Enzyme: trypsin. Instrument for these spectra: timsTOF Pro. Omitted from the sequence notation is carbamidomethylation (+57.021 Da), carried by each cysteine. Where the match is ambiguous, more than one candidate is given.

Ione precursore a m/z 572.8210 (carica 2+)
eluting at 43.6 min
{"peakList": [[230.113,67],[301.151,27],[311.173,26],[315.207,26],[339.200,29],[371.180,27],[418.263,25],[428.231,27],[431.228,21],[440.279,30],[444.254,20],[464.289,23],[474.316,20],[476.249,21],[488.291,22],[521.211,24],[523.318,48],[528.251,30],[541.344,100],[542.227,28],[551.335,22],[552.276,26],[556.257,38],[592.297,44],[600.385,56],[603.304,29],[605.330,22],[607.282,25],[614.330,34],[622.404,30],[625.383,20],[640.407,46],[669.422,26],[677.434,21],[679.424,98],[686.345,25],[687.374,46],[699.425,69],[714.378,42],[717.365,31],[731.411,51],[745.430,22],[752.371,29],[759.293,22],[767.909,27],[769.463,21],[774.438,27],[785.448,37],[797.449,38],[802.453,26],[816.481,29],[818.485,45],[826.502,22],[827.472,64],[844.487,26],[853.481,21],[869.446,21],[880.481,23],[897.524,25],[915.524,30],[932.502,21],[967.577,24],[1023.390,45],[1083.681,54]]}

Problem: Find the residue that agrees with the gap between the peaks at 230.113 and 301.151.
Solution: A gap of 71.038 fits alanine (A), residue mass 71.037.

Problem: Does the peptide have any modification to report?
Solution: No, there is none to report.

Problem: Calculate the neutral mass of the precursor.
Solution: With 1.00728 as the proton mass, (m/z − 1.00728) × 2 = 1143.627 Da.

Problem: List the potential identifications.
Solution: {"VLINTVGFAPN": 0.99}

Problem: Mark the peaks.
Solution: 230.113 -> y2, 301.151 -> y3, 932.502 -> y9, 440.279 -> b4, 541.344 -> b5, 640.407 -> b6, 844.487 -> b8, 915.524 -> b9, 523.318 -> b5-18, 622.404 -> b6-18, 679.424 -> b7-18, 827.472 -> b8-17, 897.524 -> b9-18